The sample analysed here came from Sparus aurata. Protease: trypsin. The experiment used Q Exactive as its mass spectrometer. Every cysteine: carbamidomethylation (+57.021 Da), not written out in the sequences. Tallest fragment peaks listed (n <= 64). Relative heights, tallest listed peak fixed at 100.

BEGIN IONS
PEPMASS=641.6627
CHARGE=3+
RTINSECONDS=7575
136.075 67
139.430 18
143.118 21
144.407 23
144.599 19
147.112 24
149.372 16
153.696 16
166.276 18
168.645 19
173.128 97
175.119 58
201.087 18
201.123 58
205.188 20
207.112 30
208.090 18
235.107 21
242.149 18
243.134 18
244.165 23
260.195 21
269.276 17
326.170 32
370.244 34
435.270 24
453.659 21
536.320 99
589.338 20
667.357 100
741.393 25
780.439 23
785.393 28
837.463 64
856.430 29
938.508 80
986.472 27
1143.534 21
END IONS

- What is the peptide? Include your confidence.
    KLQDWNAETGLMTFIR (high, 99%)

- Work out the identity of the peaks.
  y1 at 175.119; y3 at 435.270; y4 at 536.320; y5 at 667.357; y6 at 780.439; y7 at 837.463; y8 at 938.508; b3 at 370.244; b6 at 785.393; b7 at 856.430; b10 at 1143.534; int. AE at 201.087; int. LQ at 242.149

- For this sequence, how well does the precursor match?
  Compared with the calculated m/z (641.6646), the error amounts to -3.0 ppm.

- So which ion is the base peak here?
  m/z 667.357, ion y5, the last 5 residues (MTFIR), charge 1+.

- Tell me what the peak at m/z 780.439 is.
  That's y6 at m/z 780.439, in other words the last 6 residues (LMTFIR), charge 1+.

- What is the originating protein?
  Kynurenine 3-monooxygenase (KMO, A0A671TTI4), residues 128 to 143.